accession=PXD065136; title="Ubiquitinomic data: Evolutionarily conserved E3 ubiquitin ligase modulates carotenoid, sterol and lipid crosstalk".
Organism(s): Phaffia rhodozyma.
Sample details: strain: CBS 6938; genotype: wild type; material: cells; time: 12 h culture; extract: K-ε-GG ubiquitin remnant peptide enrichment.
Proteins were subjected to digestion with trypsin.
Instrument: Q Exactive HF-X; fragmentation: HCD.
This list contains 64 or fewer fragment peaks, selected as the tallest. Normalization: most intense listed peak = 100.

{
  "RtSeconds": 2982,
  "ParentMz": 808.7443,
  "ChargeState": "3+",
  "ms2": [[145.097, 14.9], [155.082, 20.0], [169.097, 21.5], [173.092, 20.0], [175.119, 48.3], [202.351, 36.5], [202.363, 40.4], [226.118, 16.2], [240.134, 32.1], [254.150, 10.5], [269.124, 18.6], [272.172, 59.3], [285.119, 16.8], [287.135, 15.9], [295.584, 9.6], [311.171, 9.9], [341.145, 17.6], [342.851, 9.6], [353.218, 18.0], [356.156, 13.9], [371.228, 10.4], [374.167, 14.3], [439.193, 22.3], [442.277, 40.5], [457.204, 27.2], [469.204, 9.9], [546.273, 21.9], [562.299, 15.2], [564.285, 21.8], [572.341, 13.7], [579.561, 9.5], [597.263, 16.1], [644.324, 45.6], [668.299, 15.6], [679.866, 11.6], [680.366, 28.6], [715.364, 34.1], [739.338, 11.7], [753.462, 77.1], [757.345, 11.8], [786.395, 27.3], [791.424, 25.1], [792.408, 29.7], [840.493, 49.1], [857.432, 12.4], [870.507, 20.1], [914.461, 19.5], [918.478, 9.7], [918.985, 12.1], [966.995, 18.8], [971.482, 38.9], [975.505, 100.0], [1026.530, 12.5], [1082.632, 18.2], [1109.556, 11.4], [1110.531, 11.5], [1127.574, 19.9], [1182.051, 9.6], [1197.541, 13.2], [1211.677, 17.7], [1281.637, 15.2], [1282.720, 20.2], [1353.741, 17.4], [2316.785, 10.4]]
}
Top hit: ATNSTPQDQQAAEK[+114.0429]SPTIGIPR
ID confidence: secure, 99%
Other contenders: none close
Modifications: a diglycine remnant of ubiquitin on K14
Monoisotopic mass: 2423.2041 Da
Precursor mass error: +2.9 ppm
Share of listed intensity explained: 47%
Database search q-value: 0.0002
Source protein: Rac GTPase-activating protein BCR/ABR (A0A0F7SQ11)
Protein positions: 917-938
Residues the ladder does not order: A1-T2, P6-Q10, P16-I18, G19-I20
Fragment assignments: y1+ at 175.119; y2+ at 272.172; y4+ at 442.277; y7+ at 753.462; y8+ at 840.493; y9+ at 1082.632; y10+ at 1211.677; y11+ at 1282.720; y12+ at 1353.741; y17++ at 975.505; b2+ at 173.092; b3+ at 287.135; b4+ at 374.167; y17-NH3++ at 966.995; b2-H2O+ at 155.082; b3-H2O+ at 269.124; b4-H2O+ at 356.156; b5-H2O+ at 457.204; a2+ at 145.097; int. PQ at 226.118; int. PQD at 341.145; int. PQDQ at 469.204; int. PQDQQ at 597.263; int. PQDQQA at 668.299